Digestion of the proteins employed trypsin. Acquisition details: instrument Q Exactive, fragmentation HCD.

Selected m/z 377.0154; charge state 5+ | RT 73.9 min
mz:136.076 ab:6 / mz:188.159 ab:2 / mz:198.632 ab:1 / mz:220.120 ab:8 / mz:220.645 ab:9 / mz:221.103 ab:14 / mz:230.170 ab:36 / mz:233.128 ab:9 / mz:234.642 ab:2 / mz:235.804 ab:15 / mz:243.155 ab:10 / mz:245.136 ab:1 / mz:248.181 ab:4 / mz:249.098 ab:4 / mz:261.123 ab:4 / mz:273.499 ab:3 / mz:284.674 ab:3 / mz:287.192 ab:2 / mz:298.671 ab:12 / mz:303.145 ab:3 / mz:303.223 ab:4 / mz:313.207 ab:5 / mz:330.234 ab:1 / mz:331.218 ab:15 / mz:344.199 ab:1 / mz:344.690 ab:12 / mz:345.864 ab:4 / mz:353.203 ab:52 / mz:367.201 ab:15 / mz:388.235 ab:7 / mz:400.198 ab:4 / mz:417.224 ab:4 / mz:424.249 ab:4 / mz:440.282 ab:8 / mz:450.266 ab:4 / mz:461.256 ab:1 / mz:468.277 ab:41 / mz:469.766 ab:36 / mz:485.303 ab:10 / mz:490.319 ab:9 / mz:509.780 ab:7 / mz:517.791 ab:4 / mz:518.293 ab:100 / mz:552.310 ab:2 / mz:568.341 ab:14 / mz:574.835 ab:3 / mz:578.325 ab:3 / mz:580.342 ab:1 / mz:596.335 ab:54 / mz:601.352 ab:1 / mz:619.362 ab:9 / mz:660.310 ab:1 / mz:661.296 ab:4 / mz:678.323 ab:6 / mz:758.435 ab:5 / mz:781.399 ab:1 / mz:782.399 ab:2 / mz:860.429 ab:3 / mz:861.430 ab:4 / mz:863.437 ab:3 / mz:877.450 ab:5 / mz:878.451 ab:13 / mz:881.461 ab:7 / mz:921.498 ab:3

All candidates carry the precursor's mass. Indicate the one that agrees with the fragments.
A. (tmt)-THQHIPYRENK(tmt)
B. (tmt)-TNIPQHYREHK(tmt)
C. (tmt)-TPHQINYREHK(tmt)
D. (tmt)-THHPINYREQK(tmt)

(tmt)-THQHIPYRENK(tmt), candidate A.

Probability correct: 99%
Peak identities:
136.076  imm(Y)
230.170  intact tag
233.128  internal PY-CO
234.642  b2++
245.136  b4+++
261.123  internal PY
298.671  b3++
303.223  a1
331.218  b1
345.864  y6+++
367.201  b4++
388.235  y4++
417.224  internal PYR
440.282  a2
450.266  b2-H2O
461.256  y5-NH3++
468.277  b2
469.766  y5++
490.319  y2
509.780  y6-NH3++
518.293  y6++
568.341  a3
574.835  y7++
578.325  b3-H2O
596.335  b3
601.352  y3-H2O
619.362  y3
660.310  internal PYREN
758.435  y4-NH3
921.498  y5-NH3